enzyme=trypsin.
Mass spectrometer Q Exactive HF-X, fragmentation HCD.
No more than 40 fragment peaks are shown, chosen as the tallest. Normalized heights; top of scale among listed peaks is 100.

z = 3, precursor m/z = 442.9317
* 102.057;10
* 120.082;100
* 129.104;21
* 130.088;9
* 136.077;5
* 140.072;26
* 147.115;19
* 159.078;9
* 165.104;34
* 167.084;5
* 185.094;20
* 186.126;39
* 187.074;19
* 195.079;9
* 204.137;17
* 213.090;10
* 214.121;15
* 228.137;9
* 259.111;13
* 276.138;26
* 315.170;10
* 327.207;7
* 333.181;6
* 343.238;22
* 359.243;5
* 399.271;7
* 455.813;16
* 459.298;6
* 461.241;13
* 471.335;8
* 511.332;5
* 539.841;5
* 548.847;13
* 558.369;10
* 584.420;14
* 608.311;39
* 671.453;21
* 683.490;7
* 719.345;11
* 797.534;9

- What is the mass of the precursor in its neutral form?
  The neutral mass is 1325.773 Da, from (m/z − 1.00728) × 3.

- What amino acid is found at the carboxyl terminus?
  The residue is lysine (K).

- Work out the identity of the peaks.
  147.115 y1; 343.238 y3; 471.335 y4; 584.420 y5; 683.490 y6; 797.534 y7; 399.271 y7++; 455.813 y8++; 548.847 y10++; 129.104 y1-H2O; 130.088 y1-NH3; 511.332 y9-H2O++; 539.841 y10-H2O++; 213.090 b2-H2O; 102.057 a1

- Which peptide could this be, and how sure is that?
  ETGELNVLKPVK
Est. probability: 99%
Other contenders: none in contention
Probably co-isolated: NVIVALQK (2+, m/z 442.79): 214.121 b2; 327.207 b3; 459.298 y4; 558.369 y5; 671.453 y6